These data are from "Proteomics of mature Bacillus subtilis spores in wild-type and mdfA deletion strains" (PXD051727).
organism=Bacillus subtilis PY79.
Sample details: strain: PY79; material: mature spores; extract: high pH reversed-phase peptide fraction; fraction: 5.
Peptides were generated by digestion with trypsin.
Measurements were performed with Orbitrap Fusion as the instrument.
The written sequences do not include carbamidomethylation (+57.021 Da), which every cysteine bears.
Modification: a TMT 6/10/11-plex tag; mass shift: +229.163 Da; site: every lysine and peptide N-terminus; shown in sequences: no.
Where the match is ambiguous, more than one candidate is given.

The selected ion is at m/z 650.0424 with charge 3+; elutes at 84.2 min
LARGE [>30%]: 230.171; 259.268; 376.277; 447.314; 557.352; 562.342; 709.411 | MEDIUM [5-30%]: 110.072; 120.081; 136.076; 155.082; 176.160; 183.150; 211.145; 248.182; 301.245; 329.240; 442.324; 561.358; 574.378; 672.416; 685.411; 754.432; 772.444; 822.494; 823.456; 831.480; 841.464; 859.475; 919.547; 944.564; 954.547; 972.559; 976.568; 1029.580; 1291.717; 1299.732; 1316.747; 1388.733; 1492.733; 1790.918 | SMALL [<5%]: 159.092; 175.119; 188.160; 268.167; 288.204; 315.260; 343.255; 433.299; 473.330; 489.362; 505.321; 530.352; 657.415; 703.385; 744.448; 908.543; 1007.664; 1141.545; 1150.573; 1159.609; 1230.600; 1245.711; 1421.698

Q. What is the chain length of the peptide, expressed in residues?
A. Residue count: 14.

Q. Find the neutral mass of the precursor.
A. It comes to 1947.105 Da, via (m/z − 1.00728) × 3.

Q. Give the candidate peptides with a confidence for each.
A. VIDQSSLGPLFDAK
Posterior probability: 0.99

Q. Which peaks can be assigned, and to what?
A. 120.081: Imm-F; 155.082: GP internal; 183.150: PL-CO internal; 211.145: PL internal; 230.171: tag ion; 268.167: LGP internal; 301.245: a1; 329.240: b1; 376.277: y1; 442.324: b2; 447.314: y2; 557.352: b3; 562.342: y3; 657.415: a4; 685.411: b4; 709.411: y4; 744.448: a5; 754.432: b5-H2O; 772.444: b5; 822.494: y5; 831.480: a6; 841.464: b6-H2O; 859.475: b6; 919.547: y6; 944.564: a7; 954.547: b7-H2O; 972.559: b7; 976.568: y7; 1029.580: b8; 1245.711: y10-H2O